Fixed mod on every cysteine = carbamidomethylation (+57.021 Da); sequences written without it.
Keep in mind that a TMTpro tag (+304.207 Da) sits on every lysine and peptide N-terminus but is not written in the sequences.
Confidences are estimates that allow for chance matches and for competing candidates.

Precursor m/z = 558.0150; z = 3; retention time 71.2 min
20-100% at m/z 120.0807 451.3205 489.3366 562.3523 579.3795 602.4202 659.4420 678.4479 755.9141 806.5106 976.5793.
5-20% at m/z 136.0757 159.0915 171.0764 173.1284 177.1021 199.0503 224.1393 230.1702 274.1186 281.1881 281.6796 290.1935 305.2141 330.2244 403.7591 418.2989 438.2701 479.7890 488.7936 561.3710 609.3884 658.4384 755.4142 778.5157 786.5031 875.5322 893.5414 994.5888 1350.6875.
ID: LAIGFSTVQK
Certainty: 0.99
Monoisotopic mass: 1671.0216 Da; Matched intensity: 75%; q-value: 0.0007; Precursor neutral mass: 1671.023 Da
Fragment assignments:
659.4420 → b4
120.0807 → Imm-F
579.3795 → y2
451.3205 → y1
602.4202 → b3
976.5793 → b7-H2O
562.3523 → y2-NH3
489.3366 → b2
806.5106 → b5
678.4479 → y3
875.5322 → b6-H2O
418.2989 → b1
994.5888 → b7
561.3710 → y2-H2O
893.5414 → b6
281.6796 → y2-NH3(2+)
305.2141 → cleaved tag
778.5157 → a5
290.1935 → y2(2+)

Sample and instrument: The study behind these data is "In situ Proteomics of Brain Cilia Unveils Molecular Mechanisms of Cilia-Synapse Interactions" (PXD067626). Species of origin: Mus musculus. Conditions of this sample: extract: streptavidin-enriched biotinylated proteins; fraction: fraction 11. The proteins had been digested by trypsin. Dissociation method: HCD.